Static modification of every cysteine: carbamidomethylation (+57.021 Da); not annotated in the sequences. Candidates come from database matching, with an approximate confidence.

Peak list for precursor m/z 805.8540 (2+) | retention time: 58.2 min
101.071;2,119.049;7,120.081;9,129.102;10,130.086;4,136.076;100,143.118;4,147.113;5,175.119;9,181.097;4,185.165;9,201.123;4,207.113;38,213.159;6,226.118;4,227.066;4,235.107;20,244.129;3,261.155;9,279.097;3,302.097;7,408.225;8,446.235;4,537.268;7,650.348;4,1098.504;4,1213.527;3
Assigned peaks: 147.113 is y1 +K, 261.155 is y2 +N, 408.225 is y3 +F, 537.268 is y4 +E, 650.348 is y5 +I, 1098.504 is y9, 1213.527 is y10 +D, 235.107 is b2 +YA, 129.102 is y1-H2O, 130.086 is y1-NH3, 244.129 is y2-NH3, 207.113 is a2, 279.097 is internal YD, 302.097 is internal DGE, 120.081 is imm F, 136.076 is imm Y
Sequence: YAYDGEDFIEFNK
Reliability: 0.99
PTMs: none
Elemental formula: C75H99N15O25
Error: -0.1 ppm
Intensity explained: 80%
Bonds covered: 8 of 12
Organism: Mus musculus
Order taken from the database: Y1-A2, G5-F8

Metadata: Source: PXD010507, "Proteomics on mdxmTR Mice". Species sampled: Mus musculus. Label-free proteomics of skeletal muscle from mdxmTR mice, a Duchenne muscular dystrophy model lacking dystrophin and the telomerase RNA component. Experimental condition: strain: mdxmTR; material: skeletal muscle. Proteolysis: trypsin. The measurements were made on Q Exactive.